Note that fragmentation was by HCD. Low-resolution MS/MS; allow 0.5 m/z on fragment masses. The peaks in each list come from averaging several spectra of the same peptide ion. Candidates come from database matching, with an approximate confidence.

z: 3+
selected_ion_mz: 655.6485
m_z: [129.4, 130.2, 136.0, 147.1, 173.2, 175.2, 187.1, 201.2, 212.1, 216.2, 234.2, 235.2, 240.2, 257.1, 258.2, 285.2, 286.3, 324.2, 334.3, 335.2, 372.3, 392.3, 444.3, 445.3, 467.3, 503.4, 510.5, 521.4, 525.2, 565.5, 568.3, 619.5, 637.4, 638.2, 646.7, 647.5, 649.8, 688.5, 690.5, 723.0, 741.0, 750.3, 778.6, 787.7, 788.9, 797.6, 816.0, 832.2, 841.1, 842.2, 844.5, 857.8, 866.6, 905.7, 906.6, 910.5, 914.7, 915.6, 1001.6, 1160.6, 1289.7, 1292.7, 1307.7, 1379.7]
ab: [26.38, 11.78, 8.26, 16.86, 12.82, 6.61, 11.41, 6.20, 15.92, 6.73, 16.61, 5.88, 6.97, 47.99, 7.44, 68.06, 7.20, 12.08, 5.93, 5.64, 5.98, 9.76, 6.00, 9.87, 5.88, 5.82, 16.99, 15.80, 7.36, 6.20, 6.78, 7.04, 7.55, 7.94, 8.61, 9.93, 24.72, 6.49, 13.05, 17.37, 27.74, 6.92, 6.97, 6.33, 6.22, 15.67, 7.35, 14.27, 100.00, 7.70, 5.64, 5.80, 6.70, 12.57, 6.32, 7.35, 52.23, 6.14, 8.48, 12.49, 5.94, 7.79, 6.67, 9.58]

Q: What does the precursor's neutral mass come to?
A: 1963.924 Da, which is the difference m/z − 1.00728 multiplied by 3.

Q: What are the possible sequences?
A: HFSLTSGSEIRNDEGTSK
Estimated probability: 99%

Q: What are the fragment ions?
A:
147.1 y1
234.2 y2
392.3 y4
750.3 y7
510.5 y9^2+
1292.7 y12
646.7 y12^2+
1379.7 y13
690.5 y13^2+
741.0 y14^2+
797.6 y15^2+
841.1 y16^2+
914.7 y17^2+
285.2 b2
372.3 b3
723.0 b13^2+
787.7 b14^2+
816.0 b15^2+
866.6 b16^2+
216.2 y2-H2O
503.4 y5-H2O
1001.6 y9-H2O
832.2 y16-H2O^2+
905.7 y17-H2O^2+
467.3 b4-H2O
568.3 b5-H2O
778.6 b14-H2O^2+
257.1 a2
521.4 y5 or b10-H2O^2+
649.8 p-H2O^3+

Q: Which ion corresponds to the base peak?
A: m/z 841.1: y16^2+, the last 16 residues (SLTSGSEIRNDEGTSK), charge 2+.

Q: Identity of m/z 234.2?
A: m/z 234.2 = y2; the last 2 residues (SK), charge 1+.

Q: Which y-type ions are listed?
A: y1, y2, y4, y7, y9, y12, y13, y14, y15, y16 and y17.